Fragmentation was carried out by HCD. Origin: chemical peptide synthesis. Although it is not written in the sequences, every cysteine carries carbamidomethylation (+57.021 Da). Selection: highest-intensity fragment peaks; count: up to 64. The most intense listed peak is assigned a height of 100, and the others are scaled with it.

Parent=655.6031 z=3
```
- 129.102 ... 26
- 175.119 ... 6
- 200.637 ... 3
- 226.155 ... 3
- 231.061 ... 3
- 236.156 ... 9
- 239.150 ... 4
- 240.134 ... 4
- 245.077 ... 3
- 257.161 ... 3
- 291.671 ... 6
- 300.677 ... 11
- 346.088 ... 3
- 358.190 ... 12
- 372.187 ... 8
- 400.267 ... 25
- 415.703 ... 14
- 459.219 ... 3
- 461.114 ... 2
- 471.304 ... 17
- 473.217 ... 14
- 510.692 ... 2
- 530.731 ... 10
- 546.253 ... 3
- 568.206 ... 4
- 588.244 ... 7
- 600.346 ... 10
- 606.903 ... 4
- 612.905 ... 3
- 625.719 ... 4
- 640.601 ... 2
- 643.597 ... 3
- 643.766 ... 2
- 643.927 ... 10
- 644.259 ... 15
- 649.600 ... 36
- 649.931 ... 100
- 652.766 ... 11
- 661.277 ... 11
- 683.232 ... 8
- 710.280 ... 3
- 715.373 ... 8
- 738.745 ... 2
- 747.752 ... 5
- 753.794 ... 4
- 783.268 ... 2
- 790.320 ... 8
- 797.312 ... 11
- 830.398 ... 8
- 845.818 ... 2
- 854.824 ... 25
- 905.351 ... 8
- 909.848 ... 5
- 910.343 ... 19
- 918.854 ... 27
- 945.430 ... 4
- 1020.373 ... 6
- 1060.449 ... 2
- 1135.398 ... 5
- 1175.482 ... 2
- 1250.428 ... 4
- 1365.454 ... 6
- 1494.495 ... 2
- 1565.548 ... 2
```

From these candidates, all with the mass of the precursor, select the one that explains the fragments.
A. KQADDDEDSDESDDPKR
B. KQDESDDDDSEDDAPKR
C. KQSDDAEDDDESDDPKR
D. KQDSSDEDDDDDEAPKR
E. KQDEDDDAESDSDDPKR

KQDSSDEDDDDDEAPKR (D).

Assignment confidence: 99%
Explained peaks:
  175.119 y1
  400.267 y3
  200.637 y3(2+)
  471.304 y4
  236.156 y4(2+)
  600.346 y5
  300.677 y5(2+)
  715.373 y6
  358.190 y6(2+)
  830.398 y7
  415.703 y7(2+)
  945.430 y8
  473.217 y8(2+)
  1060.449 y9
  530.731 y9(2+)
  1175.482 y10
  588.244 y10(2+)
  652.766 y11(2+)
  710.280 y12(2+)
  753.794 y13(2+)
  797.312 y14(2+)
  854.824 y15(2+)
  918.854 y16(2+)
  612.905 y16(3+)
  257.161 b2
  372.187 b3
  459.219 b4
  546.253 b5
  661.277 b6
  790.320 b7
  905.351 b8
  1020.373 b9
  510.692 b9(2+)
  1135.398 b10
  568.206 b10(2+)
  1250.428 b11
  625.719 b11(2+)
  1365.454 b12
  683.232 b12(2+)
  1494.495 b13
  747.752 b13(2+)
  1565.548 b14
  783.268 b14(2+)
  291.671 y5-H2O(2+)
  643.766 y11-H2O(2+)
  845.818 y15-H2O(2+)
  909.848 y16-H2O(2+)
  910.343 y16-NH3(2+)
  239.150 b2-H2O
  240.134 b2-NH3
  738.745 b13-H2O(2+)
  649.600 p-H2O(3+)
  649.931 p-NH3(3+)
  226.155 int(PK)
  231.061 int(DD)
  245.077 int(DE)
  346.088 int(DDD)
  461.114 int(DDDD)